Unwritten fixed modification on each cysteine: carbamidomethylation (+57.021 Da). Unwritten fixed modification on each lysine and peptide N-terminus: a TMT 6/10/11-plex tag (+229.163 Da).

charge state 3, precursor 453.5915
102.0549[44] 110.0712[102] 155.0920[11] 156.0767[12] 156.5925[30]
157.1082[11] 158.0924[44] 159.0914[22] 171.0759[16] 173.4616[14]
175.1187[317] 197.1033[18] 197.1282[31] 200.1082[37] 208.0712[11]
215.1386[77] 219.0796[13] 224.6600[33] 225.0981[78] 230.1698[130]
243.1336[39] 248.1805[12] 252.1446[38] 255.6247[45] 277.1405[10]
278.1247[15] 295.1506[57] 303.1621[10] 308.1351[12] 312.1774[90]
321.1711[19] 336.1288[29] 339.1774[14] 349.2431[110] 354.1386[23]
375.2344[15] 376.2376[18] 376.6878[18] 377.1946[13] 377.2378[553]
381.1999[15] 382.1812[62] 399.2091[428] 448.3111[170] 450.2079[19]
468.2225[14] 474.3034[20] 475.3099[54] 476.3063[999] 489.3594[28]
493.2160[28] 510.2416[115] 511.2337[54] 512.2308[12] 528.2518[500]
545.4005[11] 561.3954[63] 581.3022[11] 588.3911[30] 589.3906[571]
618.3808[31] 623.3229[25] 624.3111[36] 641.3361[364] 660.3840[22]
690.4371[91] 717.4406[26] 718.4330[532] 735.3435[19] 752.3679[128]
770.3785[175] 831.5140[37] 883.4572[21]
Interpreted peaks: 102.0549 -> imm E, 110.0712 -> imm H, 156.5925 -> y2(2+), 157.1082 -> y1-H2O, 158.0924 -> y1-NH3, 175.1187 -> y1, 197.1033 -> internal SH-CO, 200.1082 -> y3(2+), 215.1386 -> internal LE-CO, 225.0981 -> internal SH, 230.1698 -> intact tag, 243.1336 -> internal LE, 255.6247 -> y4-H2O(2+), 295.1506 -> y2-NH3, 312.1774 -> y2, 321.1711 -> y5(2+), 336.1288 -> internal ESH-H2O, 349.2431 -> a1, 354.1386 -> internal ESH, 376.6878 -> y6-H2O(2+), 377.2378 -> b1, 381.1999 -> y3-H2O, 382.1812 -> y3-NH3, 399.2091 -> y3, 448.3111 -> a2, 476.3063 -> b2, 510.2416 -> y4-H2O, 528.2518 -> y4, 561.3954 -> a3, 589.3906 -> b3, 623.3229 -> y5-H2O, 624.3111 -> y5-NH3, 641.3361 -> y5, 690.4371 -> a4, 718.4330 -> b4, 752.3679 -> y6-H2O, 770.3785 -> y6, 831.5140 -> b5, 883.4572 -> y7
Top hit: FVLELESHR - secure
Calculated monoisotopic mass: 1357.7557 Da
Intensity explained: 90%
Cleavages seen: 8 of 8
Precursor neutral mass: 1357.753 Da
Stretches of unproven order: none

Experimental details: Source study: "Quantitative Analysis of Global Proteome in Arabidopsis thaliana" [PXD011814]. This sample is of Arabidopsis thaliana origin. Experimental condition: material: seedling. The peptides result from digestion with trypsin. How were the spectra acquired? On Q Exactive, using HCD.